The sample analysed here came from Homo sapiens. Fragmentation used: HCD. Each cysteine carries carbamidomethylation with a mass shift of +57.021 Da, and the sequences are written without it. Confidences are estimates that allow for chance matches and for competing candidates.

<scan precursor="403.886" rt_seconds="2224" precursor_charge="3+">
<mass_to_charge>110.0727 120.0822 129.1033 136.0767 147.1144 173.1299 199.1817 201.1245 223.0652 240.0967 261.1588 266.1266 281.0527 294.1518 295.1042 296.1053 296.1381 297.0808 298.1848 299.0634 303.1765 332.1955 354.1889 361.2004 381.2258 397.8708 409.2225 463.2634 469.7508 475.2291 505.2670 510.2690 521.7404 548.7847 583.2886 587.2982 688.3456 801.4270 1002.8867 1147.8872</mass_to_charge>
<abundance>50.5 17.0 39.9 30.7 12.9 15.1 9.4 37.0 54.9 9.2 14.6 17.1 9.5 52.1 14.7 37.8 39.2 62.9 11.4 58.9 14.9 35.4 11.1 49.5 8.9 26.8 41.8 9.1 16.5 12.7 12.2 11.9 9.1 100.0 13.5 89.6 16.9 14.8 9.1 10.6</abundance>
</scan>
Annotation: 110.0727 immonium H | 173.1299 a_2 | 201.1245 b_2 | 294.1518 y_4²⁺ | 296.1381 internal SAH | 303.1765 b_6-H2O²⁺ | 361.2004 y_2 | 381.2258 a_4 | 409.2225 b_4 | 469.7508 y_7²⁺ | 505.2670 y_8²⁺ | 548.7847 y_9²⁺ | 587.2982 y_4 | 688.3456 y_5 | 801.4270 y_6
Suggested sequence: LSAHITPEWR (prob. 99%)
Mods: none; Formula: C55H84N16O15; Monoisotopic mass: 1208.6302 Da; Matched intensity: 50%; From protein: Solute carrier family 53 member 1 (XPR1, Q9UBH6); Protein positions: 7-16; Taxon: Homo sapiens; Neutral mass: 1208.636 Da; Residues the ladder does not order: P7-E8, W9-R10